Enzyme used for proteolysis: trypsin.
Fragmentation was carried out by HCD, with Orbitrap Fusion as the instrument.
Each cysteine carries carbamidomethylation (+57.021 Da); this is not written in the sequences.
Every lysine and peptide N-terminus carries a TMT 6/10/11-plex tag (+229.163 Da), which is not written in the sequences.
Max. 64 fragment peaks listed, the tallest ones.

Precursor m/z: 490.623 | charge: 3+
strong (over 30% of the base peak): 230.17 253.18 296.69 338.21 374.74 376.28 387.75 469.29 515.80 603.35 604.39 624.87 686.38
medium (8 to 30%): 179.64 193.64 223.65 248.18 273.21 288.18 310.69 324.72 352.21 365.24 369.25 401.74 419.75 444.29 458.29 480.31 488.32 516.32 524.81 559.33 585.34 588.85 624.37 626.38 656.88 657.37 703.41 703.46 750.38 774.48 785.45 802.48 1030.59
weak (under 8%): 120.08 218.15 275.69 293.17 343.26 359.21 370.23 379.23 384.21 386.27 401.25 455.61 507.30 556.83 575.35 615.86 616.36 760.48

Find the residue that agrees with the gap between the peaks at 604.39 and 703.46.
That is a gap of 99.07, so it matches valine (V) (residue mass 99.07).

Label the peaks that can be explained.
imm F 120.08
b1²⁺ 193.64
cleaved tag 230.17
b3²⁺ 310.69
y1 376.28
b4²⁺ 384.21
b1 386.27
precursor-CH4SO³⁺ 469.29
b2-NH3 516.32
b3-NH3 603.35
y3 604.39
b4-CH4SO 703.41
y4 703.46
b4-NH3 750.38
b5-CH4SO 802.48
b7-CH4SO 1030.59

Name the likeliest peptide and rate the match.
RFSM(ox)VIDK
Probability: 0.95

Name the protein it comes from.
Peroxiredoxin-5, mitochondrial (Prdx5, Q9R063), residues 179 to 186.